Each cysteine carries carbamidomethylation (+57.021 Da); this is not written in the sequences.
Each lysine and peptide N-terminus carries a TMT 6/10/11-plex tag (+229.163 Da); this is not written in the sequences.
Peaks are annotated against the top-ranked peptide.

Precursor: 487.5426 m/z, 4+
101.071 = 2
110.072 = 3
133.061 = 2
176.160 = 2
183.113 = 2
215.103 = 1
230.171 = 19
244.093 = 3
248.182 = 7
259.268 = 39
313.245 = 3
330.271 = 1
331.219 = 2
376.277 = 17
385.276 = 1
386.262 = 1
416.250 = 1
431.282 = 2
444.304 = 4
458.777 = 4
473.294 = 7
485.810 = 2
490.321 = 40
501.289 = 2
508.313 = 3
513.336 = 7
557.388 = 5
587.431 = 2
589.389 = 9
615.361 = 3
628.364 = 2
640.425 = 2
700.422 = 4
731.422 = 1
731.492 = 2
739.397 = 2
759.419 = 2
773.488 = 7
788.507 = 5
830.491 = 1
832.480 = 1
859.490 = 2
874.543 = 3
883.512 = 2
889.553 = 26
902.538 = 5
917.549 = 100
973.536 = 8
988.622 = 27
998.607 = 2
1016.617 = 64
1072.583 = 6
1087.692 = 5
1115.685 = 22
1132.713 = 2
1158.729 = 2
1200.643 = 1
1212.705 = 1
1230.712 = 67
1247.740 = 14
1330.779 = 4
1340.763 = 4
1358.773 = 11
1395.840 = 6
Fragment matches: [(376.277, "y1"), (490.321, "y2"), (589.389, "y3"), (832.480, "y5"), (587.431, "b1"), (788.507, "b4"), (917.549, "b5"), (1016.617, "b6"), (1115.685, "b7"), (1230.712, "b8"), (1358.773, "b9"), (473.294, "y2-17"), (700.422, "y4-17"), (998.607, "b6-18"), (1212.705, "b8-18"), (1340.763, "b9-18"), (889.553, "a5"), (988.622, "a6"), (1087.692, "a7"), (1330.779, "a9"), (215.103, "internal VD"), (244.093, "internal DQ"), (101.071, "immonium Q"), (230.171, "intact tag")]
Peptide call: KGSGEVVDQVNK - 0.99
Elemental formula: C76[13C]12H150N19[15N]3O26
Intensity explained: 72%
Protein match: L-cystine-binding protein TcyA (tcyA, P42199)
Organism: Bacillus subtilis
Measured neutral mass: 1946.141 Da
Residues the ladder does not order: G2-G4

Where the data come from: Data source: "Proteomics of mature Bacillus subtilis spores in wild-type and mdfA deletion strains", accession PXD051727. Species: Bacillus subtilis PY79. Sample conditions: strain: PY79; material: mature spores; extract: high pH reversed-phase peptide fraction; fraction: 4. Proteins were cut into peptides with trypsin. MS/MS acquired on Orbitrap Fusion.